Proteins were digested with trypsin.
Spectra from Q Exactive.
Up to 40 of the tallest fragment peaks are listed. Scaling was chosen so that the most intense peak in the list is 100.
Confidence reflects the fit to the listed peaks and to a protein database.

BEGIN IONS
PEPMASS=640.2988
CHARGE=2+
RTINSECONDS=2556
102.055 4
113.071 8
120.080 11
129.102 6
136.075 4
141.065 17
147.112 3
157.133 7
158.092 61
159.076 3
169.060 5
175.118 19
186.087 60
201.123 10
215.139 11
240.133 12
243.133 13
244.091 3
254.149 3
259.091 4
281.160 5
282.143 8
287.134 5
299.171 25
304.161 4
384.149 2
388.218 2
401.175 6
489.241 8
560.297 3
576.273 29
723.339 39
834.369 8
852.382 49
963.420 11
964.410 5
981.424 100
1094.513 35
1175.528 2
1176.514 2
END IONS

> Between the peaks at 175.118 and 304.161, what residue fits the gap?
That is a gap of 129.043, so it matches glutamate (E) (residue mass 129.043).

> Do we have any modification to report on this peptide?
Modifications to report: none.

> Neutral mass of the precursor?
1278.583 Da, found by subtracting 1.00728 from the m/z and multiplying the difference by 2.

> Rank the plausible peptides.
NAIEEFSANER (confidence 0.99)

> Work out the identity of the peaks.
102.055: immonium E
120.080: immonium F
141.065: internal-SA-18
158.092: a2
159.076: internal-SA
169.060: b2-17
175.118: y1
186.087: b2
215.139: internal-IE-28
243.133: internal-IE
244.091: internal-NE
259.091: internal-EE
281.160: b3-18
282.143: b3-17
287.134: y2-17
299.171: b3
304.161: y2
401.175: y3-17
489.241: y4
576.273: y5
723.339: y6
834.369: y7-18
852.382: y7
963.420: y8-18
981.424: y8
1094.513: y9

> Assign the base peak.
The signal at m/z 981.424 is annotated y8: the last 8 residues (EEFSANER), charge 1+.